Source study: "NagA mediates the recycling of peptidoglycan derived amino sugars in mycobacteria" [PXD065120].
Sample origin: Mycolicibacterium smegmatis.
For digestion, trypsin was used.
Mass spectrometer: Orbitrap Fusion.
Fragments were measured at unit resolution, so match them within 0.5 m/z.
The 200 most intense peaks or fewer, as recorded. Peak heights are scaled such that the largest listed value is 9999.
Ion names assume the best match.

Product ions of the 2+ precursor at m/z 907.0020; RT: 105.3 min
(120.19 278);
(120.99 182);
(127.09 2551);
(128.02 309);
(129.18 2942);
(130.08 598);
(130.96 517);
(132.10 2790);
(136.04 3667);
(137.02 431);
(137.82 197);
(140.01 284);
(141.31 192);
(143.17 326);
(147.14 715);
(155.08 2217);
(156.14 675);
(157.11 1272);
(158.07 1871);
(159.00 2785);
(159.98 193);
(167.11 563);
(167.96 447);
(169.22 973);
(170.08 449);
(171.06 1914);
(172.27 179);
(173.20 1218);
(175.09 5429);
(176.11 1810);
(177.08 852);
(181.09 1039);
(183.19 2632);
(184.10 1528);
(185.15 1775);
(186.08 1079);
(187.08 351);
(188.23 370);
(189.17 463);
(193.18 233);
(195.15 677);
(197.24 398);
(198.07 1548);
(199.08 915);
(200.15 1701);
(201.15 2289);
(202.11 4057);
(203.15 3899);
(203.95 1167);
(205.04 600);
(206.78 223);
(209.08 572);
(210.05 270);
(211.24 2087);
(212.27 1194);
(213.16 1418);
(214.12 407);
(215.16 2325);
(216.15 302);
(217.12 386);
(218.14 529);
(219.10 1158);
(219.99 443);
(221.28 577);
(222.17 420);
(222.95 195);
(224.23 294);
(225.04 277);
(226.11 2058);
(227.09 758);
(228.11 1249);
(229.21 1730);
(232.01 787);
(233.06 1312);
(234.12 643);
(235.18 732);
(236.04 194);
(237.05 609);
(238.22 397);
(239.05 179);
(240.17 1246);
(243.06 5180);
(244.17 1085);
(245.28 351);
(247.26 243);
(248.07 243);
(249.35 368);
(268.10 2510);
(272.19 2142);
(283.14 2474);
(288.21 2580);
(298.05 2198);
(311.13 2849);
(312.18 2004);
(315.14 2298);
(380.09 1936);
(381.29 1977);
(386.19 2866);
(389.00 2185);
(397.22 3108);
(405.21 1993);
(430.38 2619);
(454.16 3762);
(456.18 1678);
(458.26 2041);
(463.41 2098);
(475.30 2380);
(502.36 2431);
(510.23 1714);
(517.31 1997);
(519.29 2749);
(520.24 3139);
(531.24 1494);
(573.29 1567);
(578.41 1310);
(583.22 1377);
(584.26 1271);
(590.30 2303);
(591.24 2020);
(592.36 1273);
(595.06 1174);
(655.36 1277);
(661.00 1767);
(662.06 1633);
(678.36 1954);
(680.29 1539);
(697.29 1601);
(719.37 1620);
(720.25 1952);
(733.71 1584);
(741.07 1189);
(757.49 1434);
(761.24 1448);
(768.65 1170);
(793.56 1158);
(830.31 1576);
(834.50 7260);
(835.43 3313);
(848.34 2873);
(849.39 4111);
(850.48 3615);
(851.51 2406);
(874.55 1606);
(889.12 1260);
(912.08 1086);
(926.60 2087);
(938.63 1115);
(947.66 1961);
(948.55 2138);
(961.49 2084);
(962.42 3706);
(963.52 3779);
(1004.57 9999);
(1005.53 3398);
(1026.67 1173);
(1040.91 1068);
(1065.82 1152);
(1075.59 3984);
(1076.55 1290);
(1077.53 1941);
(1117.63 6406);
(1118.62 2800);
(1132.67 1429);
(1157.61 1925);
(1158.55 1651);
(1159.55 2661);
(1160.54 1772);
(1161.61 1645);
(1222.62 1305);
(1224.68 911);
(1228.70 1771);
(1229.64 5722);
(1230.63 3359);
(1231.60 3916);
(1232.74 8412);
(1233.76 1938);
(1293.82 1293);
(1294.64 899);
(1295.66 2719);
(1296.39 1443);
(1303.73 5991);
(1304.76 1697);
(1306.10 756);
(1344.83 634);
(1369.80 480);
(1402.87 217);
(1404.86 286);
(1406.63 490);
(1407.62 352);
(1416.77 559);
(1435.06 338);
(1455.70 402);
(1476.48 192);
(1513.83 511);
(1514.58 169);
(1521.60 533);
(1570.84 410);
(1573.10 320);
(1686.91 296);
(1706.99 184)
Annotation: y1 at 175.09; y2 at 288.21; y4 at 430.38; y5 at 531.24; y6 at 678.36; y8 at 834.50; y9 at 947.66; y10 at 1004.57; y11 at 1117.63; y12 at 1232.74; y13 at 1303.73; y14 at 1416.77; y15 at 1513.83; y15^2+ at 757.49; y16 at 1570.84; b2 at 243.06; b4 at 397.22; b5 at 510.23; y1-H2O at 157.11; y1-NH3 at 158.07; b2-NH3 at 226.11; b3-NH3 at 283.14; b4-NH3 at 380.09; b9-H2O at 848.34; b9-NH3 at 849.39; b10-H2O at 961.49; a2 at 215.16; a3 at 272.19; Imm-F at 120.19; y8 isotope at 835.43; y10 isotope at 1005.53; y12 isotope at 1233.76; y13 isotope at 1304.76
Call: NQGPIADIGIGVFTAALR [0.99]
Molecular formula: C81H133N23O24 | Precursor mass error: +0.0 ppm | Explained intensity: 30% | Organism: Mycolicibacterium smegmatis | Measured neutral mass: 1811.989 Da | Residues the ladder does not order: N1-Q2, G11-V12